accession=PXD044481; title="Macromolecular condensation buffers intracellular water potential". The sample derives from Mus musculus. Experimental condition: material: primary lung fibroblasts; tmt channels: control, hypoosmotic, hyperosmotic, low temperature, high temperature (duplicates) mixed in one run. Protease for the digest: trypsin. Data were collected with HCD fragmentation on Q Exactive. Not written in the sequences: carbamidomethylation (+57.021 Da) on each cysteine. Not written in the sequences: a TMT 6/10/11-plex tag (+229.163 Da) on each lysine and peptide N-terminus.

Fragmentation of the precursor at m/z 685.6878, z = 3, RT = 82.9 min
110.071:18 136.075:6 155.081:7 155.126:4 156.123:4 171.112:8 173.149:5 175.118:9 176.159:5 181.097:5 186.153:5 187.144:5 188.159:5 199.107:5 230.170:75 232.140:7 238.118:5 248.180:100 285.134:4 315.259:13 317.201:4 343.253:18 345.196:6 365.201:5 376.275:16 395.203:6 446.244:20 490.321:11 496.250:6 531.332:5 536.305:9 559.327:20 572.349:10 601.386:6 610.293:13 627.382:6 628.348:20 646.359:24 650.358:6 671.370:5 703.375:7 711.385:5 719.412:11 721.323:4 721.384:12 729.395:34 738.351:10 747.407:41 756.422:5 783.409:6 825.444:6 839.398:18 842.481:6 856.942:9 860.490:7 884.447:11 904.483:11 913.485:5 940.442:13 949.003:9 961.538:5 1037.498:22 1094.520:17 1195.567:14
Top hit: DTLSTITGPTTQNTYGR
Probability: 0.99
Lower-ranked matches: none in contention
Modified residues: only the fixed ones
Molecular formula: C84[13C]4H144N23[15N]O32
Calculated mass: 2054.0483 Da
Precursor error: -3.3 ppm
Backbone bonds with an ion: 16 of 16
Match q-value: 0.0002
From protein: Olfactomedin-like protein 2B (Olfml2b, Q3V1G4)
Measured neutral mass: 2054.042 Da
Order taken from the database: none
What each peak is:
- cleaved tag, 230.170
- b5, 747.407
- b5-H2O, 729.395
- b4, 646.359
- y9, 1037.498
- b2, 446.244
- b3, 559.327
- b4-H2O, 628.348
- y7, 839.398
- y10, 1094.520
- y11, 1195.567
- y5, 610.293
- y8, 940.442
- a5, 719.412
- y6, 738.351
- y1, 175.118
- internal PT-CO, 171.112
- y2, 232.140
- b6, 860.490
- internal GP, 155.081
- imm(Y), 136.075
- b1, 345.196
- y3, 395.203
- b6-H2O, 842.481
- y4, 496.250
- internal PT, 199.107
- a3, 531.332
- b7, 961.538
- internal PT-H2O, 181.097
- y6-NH3, 721.323
- a1, 317.201